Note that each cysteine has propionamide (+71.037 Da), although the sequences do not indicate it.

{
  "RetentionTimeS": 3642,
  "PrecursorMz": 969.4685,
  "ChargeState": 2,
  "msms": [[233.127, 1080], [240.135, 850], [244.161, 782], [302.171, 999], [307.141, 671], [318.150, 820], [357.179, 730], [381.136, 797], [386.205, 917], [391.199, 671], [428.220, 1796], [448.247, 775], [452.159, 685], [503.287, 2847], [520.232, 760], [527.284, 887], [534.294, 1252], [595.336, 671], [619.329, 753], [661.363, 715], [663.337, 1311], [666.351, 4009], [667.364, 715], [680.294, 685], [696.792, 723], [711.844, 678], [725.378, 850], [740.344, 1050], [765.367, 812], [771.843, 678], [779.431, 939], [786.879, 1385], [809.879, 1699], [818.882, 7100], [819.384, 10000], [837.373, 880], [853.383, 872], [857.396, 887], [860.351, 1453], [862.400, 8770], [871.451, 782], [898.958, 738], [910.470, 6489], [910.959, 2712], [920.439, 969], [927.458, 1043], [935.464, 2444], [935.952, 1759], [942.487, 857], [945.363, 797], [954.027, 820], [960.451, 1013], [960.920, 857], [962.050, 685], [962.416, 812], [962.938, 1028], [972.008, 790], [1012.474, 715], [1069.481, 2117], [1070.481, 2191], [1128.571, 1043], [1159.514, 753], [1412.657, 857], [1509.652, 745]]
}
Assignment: TISPYTM[Oxidation]EGYLYVQEK
Match probability: 99%
Could also be: none in contention
Calculated mass: 1936.9128 Da
Protein match: Rho GTPase-activating protein 26 (ARHGAP26, Q9UNA1)
Location: 262-277
Precursor neutral mass: 1936.922 Da
Fragment annotation:
  503.29 y4
  666.35 y5 +Y
  779.43 y6 +L
  942.49 y7 +Y
  1128.57 y9 +EG
  818.88 y13^2
  862.40 y14^2 +S
  302.17 b3 +TIS
  663.34 b6 +PYT
  1159.51 b10
  386.21 y3-H2O
  809.88 y13-H2O^2
  853.38 y14-H2O^2
  960.45 p-H2O^2
  391.20 int(YVQ)
  819.38 y13^2 isotope
Another precursor seems to contribute: NLEAVETLGSTSTICSDK [z=2] - b3 357.18, b5 527.28, y10 1069.48, y13 1412.66

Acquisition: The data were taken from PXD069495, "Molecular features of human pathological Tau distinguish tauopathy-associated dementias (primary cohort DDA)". Sample species: Homo sapiens. Protease used: trypsin. Instrument: timsTOF Pro.